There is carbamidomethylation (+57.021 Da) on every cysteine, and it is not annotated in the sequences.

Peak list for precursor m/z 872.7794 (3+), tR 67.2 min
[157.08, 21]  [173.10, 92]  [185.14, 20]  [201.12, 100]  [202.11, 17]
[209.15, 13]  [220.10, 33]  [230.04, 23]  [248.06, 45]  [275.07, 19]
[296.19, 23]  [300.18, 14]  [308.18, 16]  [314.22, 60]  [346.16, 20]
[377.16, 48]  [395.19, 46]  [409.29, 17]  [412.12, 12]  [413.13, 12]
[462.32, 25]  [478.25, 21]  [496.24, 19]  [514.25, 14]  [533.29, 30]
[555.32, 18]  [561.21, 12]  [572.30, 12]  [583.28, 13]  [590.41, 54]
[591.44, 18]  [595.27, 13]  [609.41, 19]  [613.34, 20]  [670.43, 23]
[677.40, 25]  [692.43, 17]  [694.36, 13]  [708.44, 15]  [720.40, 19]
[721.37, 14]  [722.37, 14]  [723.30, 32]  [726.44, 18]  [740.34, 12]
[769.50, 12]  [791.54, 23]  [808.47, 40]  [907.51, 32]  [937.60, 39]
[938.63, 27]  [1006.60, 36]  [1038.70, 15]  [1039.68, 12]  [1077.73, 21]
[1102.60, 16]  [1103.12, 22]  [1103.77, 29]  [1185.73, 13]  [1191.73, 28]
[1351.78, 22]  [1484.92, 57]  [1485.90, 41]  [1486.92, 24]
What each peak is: y4 (462.32), y5 +A (533.29), y6 +H (670.43), y7 +V (769.50), y9 +PA (937.60), y10 +T (1038.70), y11 +F (1185.73), y13^2 +SD (694.36), y14 +P (1484.92), y20^2 (1102.60), b2 +SL (201.12), b3 +L (314.22), b5 +VT (514.25), b13^3 (478.25), b3-H2O (296.19), b6-H2O (609.41), a2 (173.10), y9 isotope (938.63), y10 isotope (1039.68), y14 isotope (1485.90)
Best match: SLLVTLACHHPSDFTPAVHASLDK
Assignment confidence: 99%
Modifications: only the fixed ones | Formula: C116H182N32O35S | Monoisotopic mass: 2615.3166 Da | Error: -0.1 ppm | Peptide ends: one end was not made by the enzyme | Residues the ladder does not order: S1-L2, L6-H10, S12-D13, P16-A17, S21-K24

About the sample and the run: The sample was digested using trypsin. Method used for fragmentation: HCD. Expect fragment mass errors of up to 0.5 m/z.